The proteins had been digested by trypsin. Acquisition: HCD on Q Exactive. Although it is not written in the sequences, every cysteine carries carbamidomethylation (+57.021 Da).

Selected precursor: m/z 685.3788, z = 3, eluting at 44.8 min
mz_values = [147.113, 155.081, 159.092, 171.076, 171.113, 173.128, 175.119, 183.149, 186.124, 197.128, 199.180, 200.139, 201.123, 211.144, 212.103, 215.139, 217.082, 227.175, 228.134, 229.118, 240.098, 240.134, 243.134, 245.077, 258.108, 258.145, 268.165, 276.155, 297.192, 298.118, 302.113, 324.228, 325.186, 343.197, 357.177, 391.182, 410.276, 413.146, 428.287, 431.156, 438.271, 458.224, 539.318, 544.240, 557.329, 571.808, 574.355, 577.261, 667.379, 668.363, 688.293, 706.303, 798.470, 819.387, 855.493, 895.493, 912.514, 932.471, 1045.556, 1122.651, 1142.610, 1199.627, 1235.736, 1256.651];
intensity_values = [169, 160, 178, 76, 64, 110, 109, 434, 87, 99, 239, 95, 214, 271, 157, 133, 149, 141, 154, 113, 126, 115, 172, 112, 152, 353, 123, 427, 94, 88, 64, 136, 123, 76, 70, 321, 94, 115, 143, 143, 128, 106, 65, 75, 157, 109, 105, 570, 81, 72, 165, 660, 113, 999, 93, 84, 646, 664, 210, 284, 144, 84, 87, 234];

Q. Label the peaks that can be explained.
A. y1 at 147.11, y2 at 276.16, y3 at 391.18, y4 at 577.26, y5 at 706.30, y6 at 819.39, y7 at 932.47, y8 at 1045.56, y9 at 1142.61, y9²⁺ at 571.81, y10 at 1199.63, y11 at 1256.65, b4 at 428.29, b5 at 557.33, b6²⁺ at 343.20, b7 at 798.47, b8 at 855.49, b9 at 912.51, b11 at 1122.65, b12 at 1235.74, y2-H2O at 258.15, y5-H2O at 688.29, y7-NH3²⁺ at 458.22, b2-NH3 at 211.14, b4-H2O at 410.28, b5-H2O at 539.32, b6-H2O at 667.38, b6-NH3 at 668.36, b9-NH3 at 895.49, GP internal at 155.08, IG internal at 171.11, VT-CO internal at 173.13, LL-CO internal at 199.18, VT internal at 201.12, GGP internal at 212.10, IE-CO internal at 215.14, DE-CO internal at 217.08, LL internal at 227.18, IGG internal at 228.13, VE internal at 229.12, EQ-H2O internal at 240.10, IE internal at 243.13, DE internal at 245.08, EQ internal at 258.11, GPL internal at 268.17, WD internal at 302.11, PLL internal at 324.23, IGGP internal at 325.19, VEQ internal at 357.18, EWD-H2O internal at 413.15, EWD internal at 431.16, IEWD internal at 544.24, imm W at 159.09

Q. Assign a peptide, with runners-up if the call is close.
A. KVTVEQIGGPLLIEWDEK
Match probability: 99%
Also possible: nothing close

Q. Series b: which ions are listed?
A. b4, b5, b6, b7, b8, b9, b11 and b12.

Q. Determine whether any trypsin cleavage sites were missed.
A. The enzyme failed to cut after K1, giving a count of 1.

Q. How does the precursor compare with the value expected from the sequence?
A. Calculated m/z 685.3771 implies an error of +2.4 ppm.

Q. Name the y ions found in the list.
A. y1, y2, y3, y4, y5, y6, y7, y8, y9, y10 and y11.